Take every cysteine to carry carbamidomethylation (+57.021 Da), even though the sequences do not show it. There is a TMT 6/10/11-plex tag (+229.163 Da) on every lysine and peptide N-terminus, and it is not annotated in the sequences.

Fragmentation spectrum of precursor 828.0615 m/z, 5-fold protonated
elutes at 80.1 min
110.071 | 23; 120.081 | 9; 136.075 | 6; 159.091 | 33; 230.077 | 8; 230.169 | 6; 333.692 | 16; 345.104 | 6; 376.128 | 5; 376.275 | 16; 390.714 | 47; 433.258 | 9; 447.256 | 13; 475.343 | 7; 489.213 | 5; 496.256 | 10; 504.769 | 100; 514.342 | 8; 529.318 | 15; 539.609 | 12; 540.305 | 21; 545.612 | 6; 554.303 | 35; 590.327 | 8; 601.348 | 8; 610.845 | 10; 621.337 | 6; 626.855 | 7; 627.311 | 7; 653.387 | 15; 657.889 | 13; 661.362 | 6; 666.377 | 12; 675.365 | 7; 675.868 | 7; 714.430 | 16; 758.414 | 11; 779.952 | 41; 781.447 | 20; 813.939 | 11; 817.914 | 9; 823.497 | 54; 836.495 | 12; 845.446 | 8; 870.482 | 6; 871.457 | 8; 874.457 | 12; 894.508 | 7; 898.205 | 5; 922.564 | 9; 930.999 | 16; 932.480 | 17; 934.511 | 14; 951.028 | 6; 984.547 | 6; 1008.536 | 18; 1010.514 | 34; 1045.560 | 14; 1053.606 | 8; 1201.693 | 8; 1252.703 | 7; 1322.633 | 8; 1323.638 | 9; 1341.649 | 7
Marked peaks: 110.07 [immonium H], 931.00 [b12++], 376.28 [y1], 653.39 [y7-H2O++], 934.51 [y13++], 874.46 [b11++], 813.94 [y10++], 817.91 [b10++], 120.08 [immonium F], 230.17 [whole tag], 870.48 [y11++], 545.61 [b10+++]
Suggested sequence: AMESHKDEFTIIPVLVGALSESKEQEFGK (prob. 90%)
Elemental formula: C175[13C]16H307N39[15N]4O55S; Precursor error: +0.6 ppm; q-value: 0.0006; Source protein: Protein MEMO1 (Memo1, Q91VH6); Location: 143-171; Protein's organism: Mus musculus; Precursor neutral mass: 4135.271 Da; Order not fixed by the main ion series: A1-T10, P13-V16, G17-A18, S20-G28
Looks chimeric with: FYIQGGDWGSLICTNIAQMVPNHVK, charge 4, m/z 827.43; its peaks: 475.34 [y2], 540.31 [b2], 781.45 [b4], 823.50 [y5], 922.56 [y6], 1010.51 [b7], 1053.61 [y7], 1252.70 [y9]

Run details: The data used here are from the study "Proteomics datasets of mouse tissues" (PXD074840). Material from Mus musculus was analysed. For digestion, trypsin was used. Run on Orbitrap Exploris 240, fragmented with HCD.